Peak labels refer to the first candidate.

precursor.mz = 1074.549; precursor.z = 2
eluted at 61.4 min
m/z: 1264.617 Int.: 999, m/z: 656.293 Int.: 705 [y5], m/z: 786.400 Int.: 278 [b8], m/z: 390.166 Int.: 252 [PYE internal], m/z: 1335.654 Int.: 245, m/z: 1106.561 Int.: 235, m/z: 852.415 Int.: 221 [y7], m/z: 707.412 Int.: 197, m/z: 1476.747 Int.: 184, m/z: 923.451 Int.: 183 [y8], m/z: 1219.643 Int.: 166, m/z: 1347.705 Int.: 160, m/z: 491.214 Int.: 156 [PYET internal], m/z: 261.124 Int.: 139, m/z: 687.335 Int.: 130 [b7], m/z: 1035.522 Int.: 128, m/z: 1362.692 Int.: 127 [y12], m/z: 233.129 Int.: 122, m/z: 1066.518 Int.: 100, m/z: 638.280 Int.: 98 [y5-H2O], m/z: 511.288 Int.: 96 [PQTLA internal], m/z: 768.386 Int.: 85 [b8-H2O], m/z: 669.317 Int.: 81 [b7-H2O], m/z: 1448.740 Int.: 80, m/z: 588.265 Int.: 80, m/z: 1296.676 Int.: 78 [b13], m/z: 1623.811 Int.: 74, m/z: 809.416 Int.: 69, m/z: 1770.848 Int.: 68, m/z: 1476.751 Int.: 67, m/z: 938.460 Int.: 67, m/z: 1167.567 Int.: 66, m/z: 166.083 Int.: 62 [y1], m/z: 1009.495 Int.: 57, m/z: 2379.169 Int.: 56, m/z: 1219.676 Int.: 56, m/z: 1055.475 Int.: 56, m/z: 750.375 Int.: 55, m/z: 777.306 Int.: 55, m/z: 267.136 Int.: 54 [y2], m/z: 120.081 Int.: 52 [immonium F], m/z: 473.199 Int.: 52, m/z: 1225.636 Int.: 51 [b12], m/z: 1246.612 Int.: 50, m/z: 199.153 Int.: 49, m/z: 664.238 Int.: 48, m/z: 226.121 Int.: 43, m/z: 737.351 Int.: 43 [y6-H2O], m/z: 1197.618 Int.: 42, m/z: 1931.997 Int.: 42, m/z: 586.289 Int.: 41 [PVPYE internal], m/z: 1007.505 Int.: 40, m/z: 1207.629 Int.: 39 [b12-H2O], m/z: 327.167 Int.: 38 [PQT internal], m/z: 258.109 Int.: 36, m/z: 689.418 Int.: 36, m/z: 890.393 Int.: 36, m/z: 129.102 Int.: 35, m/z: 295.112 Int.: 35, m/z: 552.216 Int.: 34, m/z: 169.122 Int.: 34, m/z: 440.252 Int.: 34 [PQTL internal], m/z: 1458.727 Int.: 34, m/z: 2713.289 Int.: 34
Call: VVSTEGNVPQTLAPVPYETF
Chance of being right: 0.90
Monoisotopic mass: 2147.0787 Da | Precursor neutral mass: 2147.083 Da

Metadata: Proteins were proteolysed with trypsin.